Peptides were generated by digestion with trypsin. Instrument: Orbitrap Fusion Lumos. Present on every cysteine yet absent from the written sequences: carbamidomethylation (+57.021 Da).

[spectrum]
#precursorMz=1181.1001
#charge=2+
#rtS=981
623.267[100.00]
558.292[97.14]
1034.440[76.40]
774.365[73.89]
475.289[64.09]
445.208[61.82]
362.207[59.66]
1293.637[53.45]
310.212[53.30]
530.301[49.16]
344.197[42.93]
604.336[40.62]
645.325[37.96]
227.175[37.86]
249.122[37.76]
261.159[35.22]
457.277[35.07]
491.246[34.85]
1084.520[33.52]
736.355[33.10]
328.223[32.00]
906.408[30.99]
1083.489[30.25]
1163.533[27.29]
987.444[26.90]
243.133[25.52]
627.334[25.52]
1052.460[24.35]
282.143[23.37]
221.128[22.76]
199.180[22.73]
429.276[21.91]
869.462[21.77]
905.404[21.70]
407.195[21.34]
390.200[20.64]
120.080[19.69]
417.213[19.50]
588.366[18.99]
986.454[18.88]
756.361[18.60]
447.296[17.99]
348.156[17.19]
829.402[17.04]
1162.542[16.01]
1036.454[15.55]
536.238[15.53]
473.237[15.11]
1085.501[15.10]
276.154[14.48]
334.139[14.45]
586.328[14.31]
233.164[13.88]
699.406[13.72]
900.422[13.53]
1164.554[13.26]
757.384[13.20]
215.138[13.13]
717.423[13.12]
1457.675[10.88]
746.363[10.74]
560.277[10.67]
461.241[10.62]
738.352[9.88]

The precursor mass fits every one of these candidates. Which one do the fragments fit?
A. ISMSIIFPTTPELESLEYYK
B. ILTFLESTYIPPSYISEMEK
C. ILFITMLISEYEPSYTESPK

Candidate B: ILTFLESTYIPPSYISEMEK. b and y ion matches: 1 for A, 13 for B and 2 for C.

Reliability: 99%
Identified fragments: 120.08 [F immonium]; 199.18 [a2]; 227.18 [b2]; 276.15 [y2]; 282.14 [internal-PPS]; 310.21 [b3-H2O]; 328.22 [b3]; 344.20 [internal-LTF-H2O]; 348.16 [internal-PSY]; 362.21 [internal-LTF]; 390.20 [internal-FLE]; 407.20 [y3]; 445.21 [internal-PPSY]; 447.30 [a4]; 457.28 [b4-H2O]; 461.24 [internal-PSYI]; 475.29 [b4]; 491.25 [internal-TFLE]; 536.24 [y4]; 558.29 [internal-PPSYI]; 588.37 [b5]; 623.27 [y5]; 645.33 [internal-PPSYIS]; 699.41 [b6-H2O]; 717.42 [b6]; 736.36 [y6]; 986.45 [y8]; 1083.49 [y9]; 1162.54 [y10-H2O]; 1163.53 [y10-NH3]; 1293.64 [y11]